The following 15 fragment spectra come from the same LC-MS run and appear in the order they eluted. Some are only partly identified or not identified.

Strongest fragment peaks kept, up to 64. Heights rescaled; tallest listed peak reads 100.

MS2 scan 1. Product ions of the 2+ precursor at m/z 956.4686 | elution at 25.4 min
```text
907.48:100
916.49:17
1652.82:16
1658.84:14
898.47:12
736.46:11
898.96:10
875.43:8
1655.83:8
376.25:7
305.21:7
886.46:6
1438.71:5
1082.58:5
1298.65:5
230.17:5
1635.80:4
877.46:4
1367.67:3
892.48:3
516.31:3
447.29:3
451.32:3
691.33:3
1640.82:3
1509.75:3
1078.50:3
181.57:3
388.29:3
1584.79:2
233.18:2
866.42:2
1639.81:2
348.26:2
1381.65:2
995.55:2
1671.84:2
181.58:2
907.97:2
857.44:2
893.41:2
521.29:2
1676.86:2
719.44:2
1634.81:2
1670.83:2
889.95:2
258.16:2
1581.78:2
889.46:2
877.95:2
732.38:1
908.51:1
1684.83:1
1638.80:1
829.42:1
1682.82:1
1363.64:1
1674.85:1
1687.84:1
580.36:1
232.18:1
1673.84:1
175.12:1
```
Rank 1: (+304.21)-AAS(+79.97)SESSGDREK(+304.21) (98%)
PTMs: a TMTpro tag on the N-terminus, phosphorylation on S3 and a TMTpro tag on K12; Share of listed intensity explained: 50%; Cleavages seen: 9 of 11; From protein: Splicing factor 3B subunit 2 (Sf3b2, Q3UJB0); Residues the ladder does not order: S4-E5, G8-D9
Matched peaks:
451.32: y1 +K(+304.21)
580.36: y2 +E
736.46: y3 +R
908.51: y5 +GD
995.55: y6 +S
1082.58: y7 +S
1298.65: y9 +SE
376.25: b1 +(+304.21)-A
447.29: b2 +A
719.44: y3-17
1367.67: y10-98
1438.71: y11-98
516.31: b3-98
732.38: b5-98
1078.50: b9-98
1363.64: b11-98
348.26: a1
907.48: p-98^2
305.21: intact tag

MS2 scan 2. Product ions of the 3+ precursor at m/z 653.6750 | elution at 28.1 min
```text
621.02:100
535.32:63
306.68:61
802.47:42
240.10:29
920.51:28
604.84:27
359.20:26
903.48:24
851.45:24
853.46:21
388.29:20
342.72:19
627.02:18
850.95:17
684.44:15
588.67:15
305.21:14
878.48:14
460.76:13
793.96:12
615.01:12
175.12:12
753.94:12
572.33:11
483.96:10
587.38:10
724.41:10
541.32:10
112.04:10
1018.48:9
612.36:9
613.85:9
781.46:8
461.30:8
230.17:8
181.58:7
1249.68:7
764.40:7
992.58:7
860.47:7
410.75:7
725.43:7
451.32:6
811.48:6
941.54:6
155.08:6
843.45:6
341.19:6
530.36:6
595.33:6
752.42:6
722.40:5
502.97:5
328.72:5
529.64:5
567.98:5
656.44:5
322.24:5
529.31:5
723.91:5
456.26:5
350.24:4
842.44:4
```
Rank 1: (+42.01)-SQPGPK(+304.21)PAAS(+79.97)PRPSR (99%)
PTMs: acetylation on the N-terminus, a TMTpro tag on K6 and phosphorylation on S10; Share of listed intensity explained: 50%; Cleavages seen: 5 of 14; From protein: Calpastatin (Cast, P51125); Residues the ladder does not order: S1-Q2, P3-K6, P7-S10, P11-R12, P13-S14
Matched peaks:
175.12: y1 +R
359.20: y3 +PS
612.36: y5 +PR
306.68: y5^2
1018.48: y9
851.45: y13^2
567.98: y13^3
941.54: b6
341.19: y3-18
595.33: y5-17
752.42: y7-98
920.51: y9-98
460.76: y9-98^2
725.43: y11-98^2
753.94: y12-98^2
802.47: y13-98^2
240.10: b2-18
1249.68: b10-98
621.02: p-98^3
155.08: internal-PG
530.36: internal-PK(+304.21)
587.38: internal-GPK(+304.21)
684.44: internal-PGPK(+304.21)
305.21: intact tag

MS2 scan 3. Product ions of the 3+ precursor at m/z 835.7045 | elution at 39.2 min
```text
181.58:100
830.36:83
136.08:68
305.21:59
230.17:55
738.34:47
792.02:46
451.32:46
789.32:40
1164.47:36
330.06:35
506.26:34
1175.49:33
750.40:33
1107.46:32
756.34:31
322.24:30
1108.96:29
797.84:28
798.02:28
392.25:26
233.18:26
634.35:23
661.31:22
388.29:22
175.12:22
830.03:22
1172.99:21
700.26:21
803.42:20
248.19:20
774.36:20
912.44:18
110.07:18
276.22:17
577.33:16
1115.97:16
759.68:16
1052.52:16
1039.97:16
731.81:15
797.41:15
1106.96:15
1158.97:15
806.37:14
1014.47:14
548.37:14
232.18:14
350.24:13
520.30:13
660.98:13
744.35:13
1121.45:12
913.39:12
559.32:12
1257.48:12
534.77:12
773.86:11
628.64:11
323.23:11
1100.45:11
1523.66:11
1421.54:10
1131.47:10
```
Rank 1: (+304.21)-SQGGYDRYSGGNYRDNYDN (90%)
PTMs: a TMTpro tag on the N-terminus; Share of listed intensity explained: 20%; Cleavages seen: 8 of 18; From protein: RNA-binding protein 3 (Rbm3, O89086); Residues the ladder does not order: Y8-N12, Y13-N19
Matched peaks:
392.25: b1 +(+304.21)-S
520.30: b2 +Q
577.33: b3 +G
634.35: b4 +G
797.41: b5 +Y
912.44: b6 +D
534.77: b7^2 +R
773.86: b12^2
1257.48: y11-17
559.32: b3-18
830.03: p-17^3
136.08: imm Y
305.21: intact tag
774.36: b12^2 iso1

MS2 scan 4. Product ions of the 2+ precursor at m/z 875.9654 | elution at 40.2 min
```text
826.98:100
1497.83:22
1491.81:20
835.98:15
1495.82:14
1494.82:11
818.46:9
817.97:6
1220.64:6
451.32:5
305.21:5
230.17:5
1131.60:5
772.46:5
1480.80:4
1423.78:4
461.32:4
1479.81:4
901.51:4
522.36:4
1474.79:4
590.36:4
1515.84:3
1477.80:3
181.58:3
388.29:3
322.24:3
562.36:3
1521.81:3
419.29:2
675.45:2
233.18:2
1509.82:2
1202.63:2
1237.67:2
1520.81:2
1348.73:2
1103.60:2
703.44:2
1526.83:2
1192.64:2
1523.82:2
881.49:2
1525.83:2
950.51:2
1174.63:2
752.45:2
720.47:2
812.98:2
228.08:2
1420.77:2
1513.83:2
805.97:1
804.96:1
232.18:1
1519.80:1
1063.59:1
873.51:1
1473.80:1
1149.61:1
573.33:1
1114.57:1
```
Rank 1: (+304.21)-REIS(+79.97)ETEAK(+304.21) (99%)
PTMs: a TMTpro tag on the N-terminus, phosphorylation on S4 and a TMTpro tag on K9; Share of listed intensity explained: 46%; Cleavages seen: 7 of 8; From protein: Transcription factor E3 (Tfe3, Q64092); Residues the ladder does not order: T6-E7
Matched peaks:
451.32: y1 +K(+304.21)
522.36: y2 +A
752.45: y4 +TE
881.49: y5 +E
461.32: b1 +(+304.21)-R
590.36: b2 +E
703.44: b3 +I
950.51: y6-98
1063.59: y7-98
1192.64: y8-98
573.33: b2-17
772.46: b4-98
901.51: b5-98
1131.60: b7-98
1202.63: b8-98
562.36: a2
675.45: a3
826.98: p-98^2
305.21: intact tag

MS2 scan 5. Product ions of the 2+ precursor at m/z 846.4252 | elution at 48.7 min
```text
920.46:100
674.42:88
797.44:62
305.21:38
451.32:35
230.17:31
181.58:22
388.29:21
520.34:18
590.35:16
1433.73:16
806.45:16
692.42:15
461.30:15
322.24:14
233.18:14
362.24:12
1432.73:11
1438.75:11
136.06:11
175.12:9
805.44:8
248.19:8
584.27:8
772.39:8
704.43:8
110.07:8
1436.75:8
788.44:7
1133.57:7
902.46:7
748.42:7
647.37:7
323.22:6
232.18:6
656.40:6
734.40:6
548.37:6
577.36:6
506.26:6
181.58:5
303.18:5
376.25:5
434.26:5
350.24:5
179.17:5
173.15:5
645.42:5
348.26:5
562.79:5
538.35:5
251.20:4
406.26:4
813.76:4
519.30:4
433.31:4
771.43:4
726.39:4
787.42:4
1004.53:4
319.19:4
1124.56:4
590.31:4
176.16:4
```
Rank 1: (+304.21)-GVEGSADPGS(+79.97)K(+304.21) (99%)
PTMs: a TMTpro tag on the N-terminus, phosphorylation on S10 and a TMTpro tag on K11; Share of listed intensity explained: 54%; Cleavages seen: 8 of 10; From protein: Chromodomain-helicase-DNA-binding protein 7 (Chd7, A2AJK6); Residues the ladder does not order: P8-S10
Matched peaks:
451.32: y1 +K(+304.21)
772.39: y4 +PGS(+79.97)
362.24: b1 +(+304.21)-G
461.30: b2 +V
590.35: b3 +E
647.37: b4 +G
734.40: b5 +S
805.44: b6 +A
920.46: b7 +D
520.34: y2-98
577.36: y3-98
674.42: y4-98
1004.53: y8-98
1133.57: y9-98
787.42: b6-18
902.46: b7-18
433.31: a2
797.44: p-98^2
305.21: intact tag

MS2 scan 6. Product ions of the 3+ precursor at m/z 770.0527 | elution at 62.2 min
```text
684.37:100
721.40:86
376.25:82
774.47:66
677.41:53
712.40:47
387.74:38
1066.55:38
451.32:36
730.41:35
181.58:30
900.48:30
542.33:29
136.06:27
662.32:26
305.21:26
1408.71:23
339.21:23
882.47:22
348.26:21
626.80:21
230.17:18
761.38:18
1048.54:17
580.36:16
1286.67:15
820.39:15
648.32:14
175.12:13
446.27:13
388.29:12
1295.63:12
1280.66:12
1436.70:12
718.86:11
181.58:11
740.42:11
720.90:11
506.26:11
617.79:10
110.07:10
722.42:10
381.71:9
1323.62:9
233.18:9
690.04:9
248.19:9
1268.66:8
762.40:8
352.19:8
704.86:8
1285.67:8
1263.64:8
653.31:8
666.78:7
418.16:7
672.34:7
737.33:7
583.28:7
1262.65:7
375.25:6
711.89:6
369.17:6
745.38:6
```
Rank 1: (+304.21)-DRADGS(+79.97)GYGSALPPEK(+304.21) (85%) / (+304.21)-DRADGSGYGS(+79.97)ALPPEK(+304.21) (15%)
PTMs: a TMTpro tag on the N-terminus, phosphorylation on S6 and a TMTpro tag on K16; Share of listed intensity explained: 29%; Cleavages seen: 5 of 15; From protein: Afadin (Afdn, Q9QZQ1); Residues the ladder does not order: D1-D4, G5-L12
Matched peaks for the leading candidate:
451.32: y1 +K(+304.21)
580.36: y2 +E
677.41: y3 +P
339.21: y3^2
774.47: y4 +P
387.74: y4^2
762.40: b4
381.71: b4^2
745.38: b4-17
583.28: b9-98^2
626.80: b10-98^2
666.78: b10-18^2
1323.62: b11-98
662.32: b11-98^2
1436.70: b12-98
718.86: b12-98^2
305.21: intact tag

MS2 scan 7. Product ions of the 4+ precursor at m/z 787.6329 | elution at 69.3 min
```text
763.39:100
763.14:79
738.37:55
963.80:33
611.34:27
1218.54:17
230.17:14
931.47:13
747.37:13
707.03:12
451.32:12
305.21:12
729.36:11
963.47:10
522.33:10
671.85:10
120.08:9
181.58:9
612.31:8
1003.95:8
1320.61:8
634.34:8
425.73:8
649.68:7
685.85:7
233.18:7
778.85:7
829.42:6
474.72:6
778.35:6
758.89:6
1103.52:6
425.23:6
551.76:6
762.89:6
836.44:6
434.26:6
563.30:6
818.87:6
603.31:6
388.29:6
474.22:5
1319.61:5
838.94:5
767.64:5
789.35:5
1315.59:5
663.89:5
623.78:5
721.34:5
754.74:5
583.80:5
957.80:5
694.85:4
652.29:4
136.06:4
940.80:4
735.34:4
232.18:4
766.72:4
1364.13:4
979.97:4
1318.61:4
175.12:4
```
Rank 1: (+304.21)-EEALS(+79.97)DGDDFRDSPADC(+57.02)K(+304.21)K(+304.21) (90%) / (+304.21)-EEALSDGDDFRDS(+79.97)PADC(+57.02)K(+304.21)K(+304.21) (5%)
PTMs: a TMTpro tag on the N-terminus, phosphorylation on S5, carbamidomethylation on C17, a TMTpro tag on K18 and a TMTpro tag on K19; Share of listed intensity explained: 49%; Cleavages seen: 9 of 18; From protein: DNA repair protein complementing XP-C cells homolog (Xpc, P51612); Residues the ladder does not order: L4-D6, G7-D8, F10-S13, P14-D16, C17-K18
Matched peaks for the leading candidate:
451.32: y1 +K(+304.21)
522.33: y3^2 +C(+57.02)K(+304.21)
663.89: y6^2 +PAD
611.34: y10^3
649.68: y11^3 +D
707.03: y13^3 +GD
434.26: b1 +(+304.21)-E
563.30: b2 +E
634.34: b3 +A
931.47: b6-98
1103.52: b8-98
1218.54: b9-98
818.87: b12-98^2
1003.95: b16-98^2
763.14: p-98^4
120.08: imm F
305.21: intact tag
763.39: p-98^4 iso1

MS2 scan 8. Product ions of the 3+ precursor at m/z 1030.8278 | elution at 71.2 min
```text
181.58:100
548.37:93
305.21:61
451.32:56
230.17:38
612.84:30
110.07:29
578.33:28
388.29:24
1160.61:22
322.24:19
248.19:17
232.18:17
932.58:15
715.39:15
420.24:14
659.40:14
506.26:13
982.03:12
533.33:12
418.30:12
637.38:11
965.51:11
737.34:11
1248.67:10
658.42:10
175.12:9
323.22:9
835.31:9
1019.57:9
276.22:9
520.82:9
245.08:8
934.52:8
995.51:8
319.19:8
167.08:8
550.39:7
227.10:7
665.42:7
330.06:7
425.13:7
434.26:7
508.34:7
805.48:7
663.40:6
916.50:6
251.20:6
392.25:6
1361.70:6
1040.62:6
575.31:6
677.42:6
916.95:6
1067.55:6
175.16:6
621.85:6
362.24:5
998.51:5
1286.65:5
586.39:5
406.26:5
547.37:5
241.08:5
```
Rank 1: (+304.21)-STK(+304.21)DDS(+79.97)PSSLGS(+79.97)PEEEQPK(+304.21) (70%) / (+304.21)-STK(+304.21)DDS(+79.97)PSS(+79.97)LGSPEEEQPK(+304.21) (10%) / (+304.21)-STK(+304.21)DDS(+79.97)PS(+79.97)SLGSPEEEQPK(+304.21) (5%) / (+304.21)-STK(+304.21)DDSPS(+79.97)SLGS(+79.97)PEEEQPK(+304.21) (5%)
From protein: Rho GTPase-activating protein 31 (Arhgap31, A6X8Z5)
Matched peaks for the leading candidate:
451.32: y1 +K(+304.21)
548.37: y2 +P
805.48: y4 +EQ
934.52: y5 +E
1160.61: y7 +PE
392.25: b1 +(+304.21)-S
1040.62: b4 +TK(+304.21)D
520.82: b4^2
578.33: b5^2 +D
658.42: y3-18
659.40: y3-17
916.50: y5-18
1286.65: y9-98
612.84: b6-98^2
916.95: b12-98^2
305.21: intact tag

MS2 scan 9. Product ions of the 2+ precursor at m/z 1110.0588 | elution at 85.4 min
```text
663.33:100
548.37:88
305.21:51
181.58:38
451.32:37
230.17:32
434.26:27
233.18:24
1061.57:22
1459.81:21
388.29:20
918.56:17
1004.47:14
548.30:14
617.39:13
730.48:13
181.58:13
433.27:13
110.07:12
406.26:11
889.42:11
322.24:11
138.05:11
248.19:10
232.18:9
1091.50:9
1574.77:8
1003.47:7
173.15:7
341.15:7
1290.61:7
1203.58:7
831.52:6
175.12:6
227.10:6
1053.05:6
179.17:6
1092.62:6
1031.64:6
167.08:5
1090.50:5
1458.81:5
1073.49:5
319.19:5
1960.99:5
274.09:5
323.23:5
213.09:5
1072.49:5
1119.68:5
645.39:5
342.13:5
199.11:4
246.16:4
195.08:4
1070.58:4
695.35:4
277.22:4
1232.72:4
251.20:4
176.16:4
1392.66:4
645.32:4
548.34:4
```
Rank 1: (+304.21)-ENDPENSLSTLS(+79.97)PK(+304.21) (99%)
PTMs: a TMTpro tag on the N-terminus, phosphorylation on S12 and a TMTpro tag on K14; Share of listed intensity explained: 56%; Cleavages seen: 10 of 13; From protein: Little elongation complex subunit 1 (Ice1, E9Q286); Residues the ladder does not order: P4-E5, T10-S12
Matched peaks:
451.32: y1 +K(+304.21)
548.37: y2 +P
434.26: b1 +(+304.21)-E
548.30: b2 +N
663.33: b3 +D
889.42: b5 +PE
1003.47: b6 +N
1090.50: b7 +S
1203.58: b8 +L
1290.61: b9 +S
617.39: y3-98
730.48: y4-98
831.52: y5-98
918.56: y6-98
1031.64: y7-98
1232.72: y9-98
1458.81: y11-98
645.32: b3-18
1072.49: b7-18
406.26: a1
199.11: internal-PE-28
213.09: internal-DP
227.10: internal-PE
341.15: internal-PEN
342.13: internal-DPE
305.21: intact tag
1073.49: b7-18 iso1

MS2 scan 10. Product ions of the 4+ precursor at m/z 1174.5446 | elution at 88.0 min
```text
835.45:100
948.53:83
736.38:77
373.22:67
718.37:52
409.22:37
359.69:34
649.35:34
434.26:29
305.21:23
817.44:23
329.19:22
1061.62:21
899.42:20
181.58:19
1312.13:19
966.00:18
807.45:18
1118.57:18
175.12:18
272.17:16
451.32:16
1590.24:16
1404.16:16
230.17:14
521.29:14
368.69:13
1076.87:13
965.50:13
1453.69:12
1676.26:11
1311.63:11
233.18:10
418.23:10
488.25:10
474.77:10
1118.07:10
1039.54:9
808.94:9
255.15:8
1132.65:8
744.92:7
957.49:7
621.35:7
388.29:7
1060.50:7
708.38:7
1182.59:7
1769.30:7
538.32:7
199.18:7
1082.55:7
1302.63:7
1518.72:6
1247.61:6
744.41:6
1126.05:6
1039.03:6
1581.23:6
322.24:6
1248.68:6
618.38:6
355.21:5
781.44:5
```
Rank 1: (+304.21)-ESQSVLIADGDGS(+79.97)EVSDEEEASFPSEERK(+304.21)PGAGEDTPR (55%) / (+304.21)-ESQSVLIADGDGSEVS(+79.97)DEEEASFPSEERK(+304.21)PGAGEDTPR (45%)
From protein: Cyclin-G-associated kinase (Gak, Q99KY4)
Matched peaks for the leading candidate:
175.12: y1 +R
272.17: y2 +P
373.22: y3 +T
488.25: y4 +D
899.42: y9
744.41: y11^2 +RK(+304.21)
808.94: y12^2 +E
965.50: y15^2 +PSE
1039.03: y16^2 +F
1082.55: y17^2 +S
1118.07: y18^2 +A
1182.59: y19^2 +E
1311.63: y21^2 +EE
434.26: b1 +(+304.21)-E
521.29: b2 +S
649.35: b3 +Q
736.38: b4 +S
835.45: b5 +V
948.53: b6 +L
1061.62: b7 +I
1132.65: b8 +A
255.15: y2-17
355.21: y3-18
1302.63: y21-18^2
1404.16: y23-17^2
1453.69: y24-17^2
718.37: b4-18
817.44: b5-18
621.35: a3
708.38: a4
807.45: a5
305.21: intact tag
744.92: y11^2 iso1
966.00: y15^2 iso1
1039.54: y16^2 iso1
1118.57: y18^2 iso1
1312.13: y21^2 iso1

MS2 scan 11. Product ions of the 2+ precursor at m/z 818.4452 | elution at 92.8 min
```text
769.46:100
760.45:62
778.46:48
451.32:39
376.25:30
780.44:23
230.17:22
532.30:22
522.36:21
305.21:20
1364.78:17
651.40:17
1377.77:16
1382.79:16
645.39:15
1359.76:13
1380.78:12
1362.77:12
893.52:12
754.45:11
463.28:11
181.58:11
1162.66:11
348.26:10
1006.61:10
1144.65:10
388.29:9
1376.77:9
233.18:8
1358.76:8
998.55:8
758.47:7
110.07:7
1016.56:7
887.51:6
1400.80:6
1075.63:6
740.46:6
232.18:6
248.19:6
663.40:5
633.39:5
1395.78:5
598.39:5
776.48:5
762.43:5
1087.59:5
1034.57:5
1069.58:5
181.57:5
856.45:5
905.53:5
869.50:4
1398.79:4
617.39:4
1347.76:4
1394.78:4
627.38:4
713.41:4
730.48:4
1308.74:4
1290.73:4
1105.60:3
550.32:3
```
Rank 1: (+304.21)-ASS(+79.97)LIEEAK(+304.21) (99%)
PTMs: a TMTpro tag on the N-terminus, phosphorylation on S3 and a TMTpro tag on K9; Share of listed intensity explained: 48%; Cleavages seen: 8 of 8; From protein: Talin-1 (Tln1, P26039); Residues the ladder does not order: none
Matched peaks:
451.32: y1 +K(+304.21)
522.36: y2 +A
651.40: y3 +E
780.44: y4 +E
893.52: y5 +I
1006.61: y6 +L
376.25: b1 +(+304.21)-A
463.28: b2 +S
856.45: b5 +S(+79.97)LI
633.39: y3-18
762.43: y4-18
1075.63: y7-98
1162.66: y8-98
532.30: b3-98
645.39: b4-98
758.47: b5-98
887.51: b6-98
1016.56: b7-98
1087.59: b8-98
348.26: a1
769.46: p-98^2
305.21: intact tag

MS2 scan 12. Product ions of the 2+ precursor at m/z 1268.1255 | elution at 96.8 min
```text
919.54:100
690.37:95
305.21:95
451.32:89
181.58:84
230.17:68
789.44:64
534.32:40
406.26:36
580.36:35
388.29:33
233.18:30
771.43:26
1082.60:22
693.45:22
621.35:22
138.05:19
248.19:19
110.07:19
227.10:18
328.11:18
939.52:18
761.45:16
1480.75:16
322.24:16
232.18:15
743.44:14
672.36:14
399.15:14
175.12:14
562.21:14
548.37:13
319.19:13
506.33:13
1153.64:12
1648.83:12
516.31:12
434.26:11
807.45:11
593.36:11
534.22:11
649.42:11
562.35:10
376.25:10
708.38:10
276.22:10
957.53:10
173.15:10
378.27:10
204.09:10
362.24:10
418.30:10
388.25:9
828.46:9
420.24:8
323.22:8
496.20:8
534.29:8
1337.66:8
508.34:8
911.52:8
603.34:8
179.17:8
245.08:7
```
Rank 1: (+304.21)-TQSS(+79.97)VPAPDDAYPEIEK(+304.21) (98%)
PTMs: a TMTpro tag on the N-terminus, phosphorylation on S4 and a TMTpro tag on K17; Share of listed intensity explained: 56%; Cleavages seen: 11 of 16; From protein: Securin (Pttg1, Q9CQJ7); Residues the ladder does not order: S4-V5, P6-A7, P8-D10, P13-E14
Matched peaks:
451.32: y1 +K(+304.21)
580.36: y2 +E
693.45: y3 +I
919.54: y5 +PE
1082.60: y6 +Y
1153.64: y7 +A
1480.75: y10 +PDD
1648.83: y12 +PA
406.26: b1 +(+304.21)-T
534.32: b2 +Q
621.35: b3 +S
562.35: y2-18
516.31: b2-18
603.34: b3-18
690.37: b4-98
789.44: b5-98
957.53: b7-98
378.27: a1
506.33: a2
593.36: a3
227.10: internal-PE
328.11: internal-PDD
399.15: internal-APDD
496.20: internal-PAPDD
562.21: internal-PDDAY
305.21: intact tag

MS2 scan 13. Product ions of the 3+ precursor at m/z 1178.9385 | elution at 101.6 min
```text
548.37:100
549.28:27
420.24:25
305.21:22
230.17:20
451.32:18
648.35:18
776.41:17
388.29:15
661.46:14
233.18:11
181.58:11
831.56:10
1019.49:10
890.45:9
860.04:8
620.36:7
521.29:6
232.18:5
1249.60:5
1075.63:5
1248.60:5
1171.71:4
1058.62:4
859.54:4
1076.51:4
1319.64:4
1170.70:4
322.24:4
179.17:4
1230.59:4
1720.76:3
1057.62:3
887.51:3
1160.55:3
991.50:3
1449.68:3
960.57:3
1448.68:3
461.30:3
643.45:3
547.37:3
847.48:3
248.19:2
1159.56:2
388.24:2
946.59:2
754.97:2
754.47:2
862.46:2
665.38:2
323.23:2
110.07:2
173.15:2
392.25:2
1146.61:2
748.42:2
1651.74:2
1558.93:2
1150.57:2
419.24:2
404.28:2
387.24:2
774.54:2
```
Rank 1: (+304.21)-DEVQNEGTAAES(+79.97)DSPLK(+304.21)EDGLLPK(+304.21) (55%) / (+304.21)-DEVQNEGTAAESDS(+79.97)PLK(+304.21)EDGLLPK(+304.21) (45%)
From protein: Cell cycle and apoptosis regulator protein 2 (Ccar2, Q8VDP4)
Matched peaks for the leading candidate:
451.32: y1 +K(+304.21)
548.37: y2 +P
661.46: y3 +L
774.54: y4 +L
831.56: y5 +G
946.59: y6 +D
1075.63: y7 +E
754.47: y8^2 +K(+304.21)
859.54: y10^2 +PL
960.57: y12^2 +DS
420.24: b1 +(+304.21)-D
549.28: b2 +E
648.35: b3 +V
776.41: b4 +Q
890.45: b5 +N
1019.49: b6 +E
1076.51: b7 +G
1248.60: b9 +TA
1319.64: b10 +A
1448.68: b11 +E
1230.59: b17^2
643.45: y3-18
1057.62: y7-18
1159.56: b8-18
392.25: a1
521.29: a2
620.36: a3
748.42: a4
862.46: a5
991.50: a6
887.51: internal-PLK(+304.21)ED
305.21: intact tag
754.97: y8^2 iso1
860.04: y10^2 iso1
1160.55: b8-18 iso1
1249.60: b9 iso1
1449.68: b11 iso1

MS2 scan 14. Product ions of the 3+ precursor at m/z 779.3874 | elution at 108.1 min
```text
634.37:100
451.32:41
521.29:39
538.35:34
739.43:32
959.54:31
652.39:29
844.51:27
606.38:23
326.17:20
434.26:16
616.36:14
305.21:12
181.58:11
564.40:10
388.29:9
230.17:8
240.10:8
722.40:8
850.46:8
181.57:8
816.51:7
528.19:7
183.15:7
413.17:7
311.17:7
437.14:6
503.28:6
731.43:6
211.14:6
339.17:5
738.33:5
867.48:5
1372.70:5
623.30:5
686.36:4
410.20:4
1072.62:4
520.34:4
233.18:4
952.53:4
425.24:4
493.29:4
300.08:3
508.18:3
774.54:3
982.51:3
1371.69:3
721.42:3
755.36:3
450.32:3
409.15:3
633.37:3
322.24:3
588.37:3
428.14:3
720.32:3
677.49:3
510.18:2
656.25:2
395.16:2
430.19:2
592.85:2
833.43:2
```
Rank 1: (+304.21)-ESLPLDLS(+79.97)DDQSNSK(+304.21) (99%)
PTMs: a TMTpro tag on the N-terminus, phosphorylation on S8 and a TMTpro tag on K15; Share of listed intensity explained: 76%; Cleavages seen: 13 of 14; From protein: Nuclear valosin-containing protein-like (Nvl, Q9DBY8); Residues the ladder does not order: S8-D9
Matched peaks:
451.32: y1 +K(+304.21)
538.35: y2 +S
652.39: y3 +N
739.43: y4 +S
867.48: y5 +Q
982.51: y6 +D
434.26: b1 +(+304.21)-E
521.29: b2 +S
634.37: b3 +L
731.43: b4 +P
844.51: b5 +L
959.54: b6 +D
1072.62: b7 +L
520.34: y2-18
721.42: y4-18
722.40: y4-17
850.46: y5-17
425.24: y5-18^2
503.28: b2-18
616.36: b3-18
1371.69: b10-98
493.29: a2
606.38: a3
816.51: a5
183.15: internal-LP-28
211.14: internal-LP
326.17: internal-PLD
305.21: intact tag
1372.70: b10-98 iso1

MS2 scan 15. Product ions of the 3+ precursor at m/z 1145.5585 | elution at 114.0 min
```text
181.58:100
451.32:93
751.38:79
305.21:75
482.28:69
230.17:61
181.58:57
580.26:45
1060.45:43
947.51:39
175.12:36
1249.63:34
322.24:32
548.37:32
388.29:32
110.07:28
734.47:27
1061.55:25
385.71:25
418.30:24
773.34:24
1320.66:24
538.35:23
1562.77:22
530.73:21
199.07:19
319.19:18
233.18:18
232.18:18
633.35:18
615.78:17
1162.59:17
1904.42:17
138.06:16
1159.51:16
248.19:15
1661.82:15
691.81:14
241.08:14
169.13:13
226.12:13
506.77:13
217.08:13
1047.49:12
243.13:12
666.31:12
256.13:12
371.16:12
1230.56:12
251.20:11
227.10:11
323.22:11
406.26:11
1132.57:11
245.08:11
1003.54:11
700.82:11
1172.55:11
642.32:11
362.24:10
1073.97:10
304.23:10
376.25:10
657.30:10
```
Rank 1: (+304.21)-TS(+79.97)AETADVATSELLVNQASTNPVPGDGLHR (90%) / (+304.21)-T(+79.97)SAETADVATSELLVNQASTNPVPGDGLHR (5%)
PTMs: a TMTpro tag on the N-terminus and phosphorylation on S2; Share of listed intensity explained: 37%; Cleavages seen: 15 of 29; From protein: Target of EGR1 protein 1 (Toe1, Q9D2E2); Residues the ladder does not order: S2-E4, T5-D7, T10-L14, N16-Q17, P22-V23, P24-D26, G27-H29
Matched peaks for the leading candidate:
175.12: y1 +R
482.28: y4 +GLH
751.38: y7 +PGD
947.51: y9 +PV
1061.55: y10 +N
1162.59: y11 +T
1249.63: y12 +S
1320.66: y13 +A
1562.77: y15 +NQ
1661.82: y16 +V
406.26: b1 +(+304.21)-T
773.34: b4 +S(+79.97)AE
1060.45: b7 +TAD
1159.51: b8 +V
1230.56: b9 +A
1132.57: b9-98
110.07: imm H
305.21: intact tag

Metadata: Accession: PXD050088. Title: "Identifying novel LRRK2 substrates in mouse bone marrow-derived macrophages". The sample originates from Mus musculus. The study asks how the Parkinson's disease-linked LRRK2 G2019S variant, and a kinase-dead D1994A mutant, change LRRK2 substrate phosphorylation in mouse bone marrow-derived macrophages after lysosomal damage. Wild-type and mutant macrophages, untreated or treated with LLOMe, were compared by TMTpro 16-plex proteomics and phosphoproteomics with four replicates per condition. Cells lysed in urea buffer, reduced, alkylated, digested with LysC and trypsin, TMTpro 16-plex labelled and pooled. Phosphopeptides enriched by sequential metal oxide affinity chromatography (SMOAC), basic reversed-phase fractionated, analysed on an Orbitrap Eclipse with HCD MS2 or SPS MS3. Recorded for this sample: material: bone marrow-derived macrophages. Digestion: trypsin. Peptides were fragmented with HCD and the spectra were recorded on Orbitrap Eclipse.